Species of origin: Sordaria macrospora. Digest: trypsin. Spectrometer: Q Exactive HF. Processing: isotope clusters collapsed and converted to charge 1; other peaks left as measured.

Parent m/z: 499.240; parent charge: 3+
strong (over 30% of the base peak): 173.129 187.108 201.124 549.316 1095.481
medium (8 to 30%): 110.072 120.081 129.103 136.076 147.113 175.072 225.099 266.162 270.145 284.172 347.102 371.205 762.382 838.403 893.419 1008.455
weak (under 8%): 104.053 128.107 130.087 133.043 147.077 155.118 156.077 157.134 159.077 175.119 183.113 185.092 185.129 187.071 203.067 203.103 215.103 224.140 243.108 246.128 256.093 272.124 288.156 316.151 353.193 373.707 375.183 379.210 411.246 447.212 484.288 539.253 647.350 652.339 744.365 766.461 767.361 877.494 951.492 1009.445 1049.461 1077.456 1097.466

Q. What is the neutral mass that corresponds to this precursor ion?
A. Evaluating 3 × (m/z − 1.00728) gives 1494.698 Da.

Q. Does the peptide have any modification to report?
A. Yes. What should be reported: formylation on S8.

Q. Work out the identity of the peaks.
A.
| m/z | ion |
|---|---|
| 147.113 | y(1) |
| 284.172 | y(2) |
| 371.205 | y(3) |
| 484.288 | y(4) |
| 647.350 | y(5) |
| 762.382 | y(6) |
| 893.419 | y(7) |
| 447.212 | y(7)++ |
| 1008.455 | y(8) |
| 1095.481 | y(9) |
| 201.124 | b(2) |
| 288.156 | b(3) |
| 129.103 | y(1)-H2O |
| 130.087 | y(1)-NH3 |
| 266.162 | y(2)-H2O |
| 353.193 | y(3)-H2O |
| 744.365 | y(6)-H2O |
| 183.113 | b(2)-H2O |
| 270.145 | b(3)-H2O |
| 173.129 | a(2) |
| 147.077 | int SS-CO |
| 175.072 | int SS |
| 203.067 | int SD |
| 225.099 | int SH |
| 316.151 | int ISD |
| 104.053 | imm(M) |
| 110.072 | imm(H) |
| 136.076 | imm(Y) |

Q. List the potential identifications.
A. ISSISDMS[Formyl]YLSHK
Probability correct: 90%